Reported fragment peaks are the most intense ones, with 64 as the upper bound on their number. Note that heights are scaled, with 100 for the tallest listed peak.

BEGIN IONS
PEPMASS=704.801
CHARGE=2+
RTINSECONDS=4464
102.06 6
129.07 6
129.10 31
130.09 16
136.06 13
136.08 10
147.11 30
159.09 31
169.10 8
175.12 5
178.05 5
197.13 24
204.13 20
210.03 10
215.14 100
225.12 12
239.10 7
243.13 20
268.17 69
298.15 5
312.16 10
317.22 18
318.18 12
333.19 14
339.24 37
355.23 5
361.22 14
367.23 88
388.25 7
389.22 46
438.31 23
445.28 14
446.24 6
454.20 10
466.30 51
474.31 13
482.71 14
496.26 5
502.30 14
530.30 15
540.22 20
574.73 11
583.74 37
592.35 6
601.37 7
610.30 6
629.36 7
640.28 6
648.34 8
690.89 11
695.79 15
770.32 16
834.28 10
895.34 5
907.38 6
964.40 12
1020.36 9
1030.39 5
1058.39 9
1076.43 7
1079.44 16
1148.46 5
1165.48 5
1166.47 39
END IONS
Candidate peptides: {"EISN(deam)GHC(cam)NYWK": "high, 99%"}
PTMs: deamidation on N4 and carbamidomethylation on C7; Bond coverage: 10 of 10; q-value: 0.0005; Source protein: Uncharacterized protein (DQU50_06645, A0A380D0C5); Location: 28-38; Taxon: Staphylococcus aureus; Order taken from the database: none
Peaks accounted for: 102.06 is a1 | 129.10 is y1-H2O | 130.09 is y1-NH3 | 136.08 is immonium Y | 147.11 is y1 | 159.09 is immonium W | 215.14 is a2 | 225.12 is b2-H2O | 243.13 is b2 | 312.16 is b3-H2O | 333.19 is y2 | 454.20 is y6^2+ | 482.71 is y7^2+ | 496.26 is y3 | 540.22 is y8^2+ | 574.73 is y9-H2O^2+ | 583.74 is y9^2+ | 610.30 is y4 | 640.28 is y10^2+ | 695.79 is p-H2O^2+ | 770.32 is y5 | 895.34 is b8-H2O | 907.38 is y6 | 964.40 is y7 | 1058.39 is b9-H2O | 1076.43 is b9 | 1079.44 is y8 | 1148.46 is y9-H2O | 1166.47 is y9

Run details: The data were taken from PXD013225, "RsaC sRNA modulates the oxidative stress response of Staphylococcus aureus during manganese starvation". Sample species: Staphylococcus aureus. The sample: material: cytoplasmic proteins; method: label-free nanoLC-MS/MS. Cleavage enzyme: trypsin.